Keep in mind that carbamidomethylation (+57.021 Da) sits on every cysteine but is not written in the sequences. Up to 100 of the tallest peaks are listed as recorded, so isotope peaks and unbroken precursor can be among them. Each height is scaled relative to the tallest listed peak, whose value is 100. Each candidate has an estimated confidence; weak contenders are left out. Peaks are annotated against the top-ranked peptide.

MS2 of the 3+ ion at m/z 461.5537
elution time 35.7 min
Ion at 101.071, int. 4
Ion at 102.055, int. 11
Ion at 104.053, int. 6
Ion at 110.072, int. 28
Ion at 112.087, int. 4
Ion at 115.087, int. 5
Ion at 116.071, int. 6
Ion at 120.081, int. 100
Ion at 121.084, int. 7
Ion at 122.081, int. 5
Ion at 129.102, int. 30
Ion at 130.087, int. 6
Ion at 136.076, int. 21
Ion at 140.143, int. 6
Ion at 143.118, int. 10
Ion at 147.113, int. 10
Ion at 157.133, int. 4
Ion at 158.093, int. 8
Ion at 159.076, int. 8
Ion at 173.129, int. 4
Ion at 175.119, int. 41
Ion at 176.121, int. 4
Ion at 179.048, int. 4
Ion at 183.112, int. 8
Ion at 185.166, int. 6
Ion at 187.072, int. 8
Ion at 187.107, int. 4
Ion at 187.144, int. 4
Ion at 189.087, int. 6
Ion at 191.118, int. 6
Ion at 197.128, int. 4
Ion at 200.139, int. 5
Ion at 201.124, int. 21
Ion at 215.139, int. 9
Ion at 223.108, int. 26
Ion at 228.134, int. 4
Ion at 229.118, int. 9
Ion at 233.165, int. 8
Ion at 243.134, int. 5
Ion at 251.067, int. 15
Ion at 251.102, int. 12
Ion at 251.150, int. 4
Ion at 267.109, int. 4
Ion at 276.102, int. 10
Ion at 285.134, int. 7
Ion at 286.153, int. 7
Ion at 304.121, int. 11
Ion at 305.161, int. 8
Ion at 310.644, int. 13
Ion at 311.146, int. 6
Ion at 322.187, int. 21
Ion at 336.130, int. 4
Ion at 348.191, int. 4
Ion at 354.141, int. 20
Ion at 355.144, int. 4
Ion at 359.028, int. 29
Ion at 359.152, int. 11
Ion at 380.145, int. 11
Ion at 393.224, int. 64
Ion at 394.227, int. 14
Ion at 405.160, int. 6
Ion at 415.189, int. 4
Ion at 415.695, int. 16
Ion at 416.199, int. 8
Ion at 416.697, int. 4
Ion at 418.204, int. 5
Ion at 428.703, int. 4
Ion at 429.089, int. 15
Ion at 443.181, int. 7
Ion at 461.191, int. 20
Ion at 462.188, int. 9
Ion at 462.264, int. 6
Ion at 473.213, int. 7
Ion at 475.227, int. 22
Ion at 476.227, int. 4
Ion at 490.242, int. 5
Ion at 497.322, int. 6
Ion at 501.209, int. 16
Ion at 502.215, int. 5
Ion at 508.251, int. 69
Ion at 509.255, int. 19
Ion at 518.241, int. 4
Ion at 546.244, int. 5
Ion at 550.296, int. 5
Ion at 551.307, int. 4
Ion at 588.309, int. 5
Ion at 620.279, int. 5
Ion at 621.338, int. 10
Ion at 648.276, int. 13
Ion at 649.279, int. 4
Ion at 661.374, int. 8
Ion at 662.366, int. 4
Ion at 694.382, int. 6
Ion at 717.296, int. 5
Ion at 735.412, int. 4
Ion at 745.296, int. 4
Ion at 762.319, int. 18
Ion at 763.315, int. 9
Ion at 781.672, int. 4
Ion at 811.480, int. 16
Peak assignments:
120.081	imm F
508.251	y4
393.224	y3
175.119	y1
110.072	imm H
201.124	internal-LD-CO
322.187	y2
354.141	b3
509.255	y4 isotope
762.319	b6
501.209	b4
394.227	y3 isotope
648.276	b5
102.055	imm E
621.338	y5
229.118	internal-LD
305.161	y2-NH3
158.093	y1-NH3
159.076	internal-DA-CO
187.072	internal-DA
121.084	imm F isotope
285.134	internal-HF
473.213	a4
189.087	a2
502.215	b4 isotope
490.242	y4-H2O
200.139	internal-NL-CO
620.279	a5
546.244	internal-HFFN
649.279	b5 isotope
228.134	internal-NL
336.130	b3-H2O
355.144	b3 isotope
112.087	imm R-NH3
267.109	internal-EH
745.296	b6-NH3
176.121	y1 isotope
Leading candidate: SEHFFNLDAFR
Est. probability: 99%
Monoisotopic mass: 1381.6415 Da
Share of listed intensity explained: 52%
Cleavages seen: 8 of 10
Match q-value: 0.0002
Residues the ladder does not order: S1-H3

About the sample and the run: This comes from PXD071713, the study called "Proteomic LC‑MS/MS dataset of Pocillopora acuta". Species: Pocillopora acuta. Sample details: material: whole larvae (pool of 10); time: planula larva. Protease used: trypsin. Measured on Q Exactive HF (HCD).